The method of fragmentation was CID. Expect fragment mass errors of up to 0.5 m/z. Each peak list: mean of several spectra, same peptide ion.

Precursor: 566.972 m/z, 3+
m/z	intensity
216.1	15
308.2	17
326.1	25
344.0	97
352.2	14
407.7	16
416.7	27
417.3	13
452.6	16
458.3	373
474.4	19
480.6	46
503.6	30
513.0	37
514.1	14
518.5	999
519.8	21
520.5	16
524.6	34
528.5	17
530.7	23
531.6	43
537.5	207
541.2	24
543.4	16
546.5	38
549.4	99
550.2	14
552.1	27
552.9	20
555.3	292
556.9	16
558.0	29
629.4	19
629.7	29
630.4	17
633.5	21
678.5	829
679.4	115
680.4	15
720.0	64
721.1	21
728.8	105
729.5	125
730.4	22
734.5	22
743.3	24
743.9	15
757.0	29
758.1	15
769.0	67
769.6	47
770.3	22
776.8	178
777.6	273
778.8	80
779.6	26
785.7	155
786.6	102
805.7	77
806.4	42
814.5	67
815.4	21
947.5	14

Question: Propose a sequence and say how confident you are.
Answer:
* AGNTPVVIDETADIKR - high

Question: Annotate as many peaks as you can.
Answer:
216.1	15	unknown
308.2	17	unknown
326.1	25	b4-H2O
344.0	97	b4
352.2	14	unknown
407.7	16	unknown
416.7	27	unknown
417.3	13	unknown
452.6	16	unknown
458.3	373	unknown
474.4	19	unknown
480.6	46	unknown
503.6	30	unknown
513.0	37	unknown
514.1	14	unknown
518.5	999	y14-H2O^3+
519.8	21	unknown
520.5	16	unknown
524.6	34	unknown
528.5	17	unknown
530.7	23	y9^2+
531.6	43	unknown
537.5	207	y15-H2O^3+
541.2	24	unknown
543.4	16	unknown
546.5	38	unknown
549.4	99	b11^2+
550.2	14	unknown
552.1	27	unknown
552.9	20	unknown
555.3	292	unknown
556.9	16	unknown
558.0	29	unknown
629.4	19	unknown
629.7	29	unknown
630.4	17	unknown
633.5	21	unknown
678.5	829	y12^2+
679.4	115	unknown
680.4	15	unknown
720.0	64	unknown
721.1	21	unknown
728.8	105	y13^2+
729.5	125	unknown
730.4	22	unknown
734.5	22	b8-H2O
743.3	24	unknown
743.9	15	unknown
757.0	29	unknown
758.1	15	unknown
769.0	67	unknown
769.6	47	unknown
770.3	22	unknown
776.8	178	unknown
777.6	273	unknown
778.8	80	unknown
779.6	26	unknown
785.7	155	y14^2+
786.6	102	unknown
805.7	77	unknown
806.4	42	unknown
814.5	67	unknown
815.4	21	unknown
947.5	14	unknown

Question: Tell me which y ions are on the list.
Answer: y9, y12, y13 and y14.

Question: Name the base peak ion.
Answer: You are looking at y14-H2O^3+ at m/z 518.5, which corresponds to the last 14 residues (NTPVVIDETADIKR), charge 3+ after loss of water.

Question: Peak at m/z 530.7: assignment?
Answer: The peak at m/z 530.7 is the ion y9^2+, which here means the last 9 residues (IDETADIKR), charge 2+.